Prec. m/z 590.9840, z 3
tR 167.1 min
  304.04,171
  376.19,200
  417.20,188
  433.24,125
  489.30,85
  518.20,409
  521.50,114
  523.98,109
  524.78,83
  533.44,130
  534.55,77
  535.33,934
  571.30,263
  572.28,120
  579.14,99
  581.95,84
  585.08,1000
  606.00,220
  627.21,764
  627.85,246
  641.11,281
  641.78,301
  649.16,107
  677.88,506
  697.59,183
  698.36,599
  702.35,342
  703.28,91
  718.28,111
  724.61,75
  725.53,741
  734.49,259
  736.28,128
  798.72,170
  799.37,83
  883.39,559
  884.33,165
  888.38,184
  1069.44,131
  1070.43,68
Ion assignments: 304.04 [y2+ +ER], 417.20 [y3+ +I], 518.20 [y4+ +T], 702.35 [y6+ +LA], 888.38 [y7+ +W], 649.16 [b4+], 736.28 [b5+ +S], 883.39 [b6+ +F], 1069.44 [b7+ +W], 535.33 [b7++], 627.21 [b9++ +LA], 677.88 [b10++ +T], 734.49 [b11++ +I], 798.72 [b12++ +E], 571.30 [y5-H2O+], 718.28 [b5-H2O+], 433.24 [b6-H2O++], 725.53 [b11-H2O++], 585.08 [prec-H2O+++], 572.28 [y5-H2O+ isotope], 703.28 [y6+ isotope], 884.33 [b6+ isotope], 1070.43 [b7+ isotope]
Best candidate: (tmt)-ANAYSFWLATIER [99%]
Mods: a TMT 6/10/11-plex tag on the N-terminus; Calculated monoisotopic mass: 1769.9304 Da; Precursor error: -0.1 ppm; Share of listed intensity explained: 72%; Backbone bonds with an ion: 8 of 12; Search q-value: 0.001; Taxon: Homo sapiens; Order not shown by the fragments: A1-Y4, L8-A9

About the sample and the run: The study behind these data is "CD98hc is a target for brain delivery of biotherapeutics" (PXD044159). The origin of the sample is Homo sapiens. The protease here was trypsin. Spectra were recorded on Orbitrap Fusion using CID fragmentation. The fragment scans are low resolution (about ±0.5 m/z).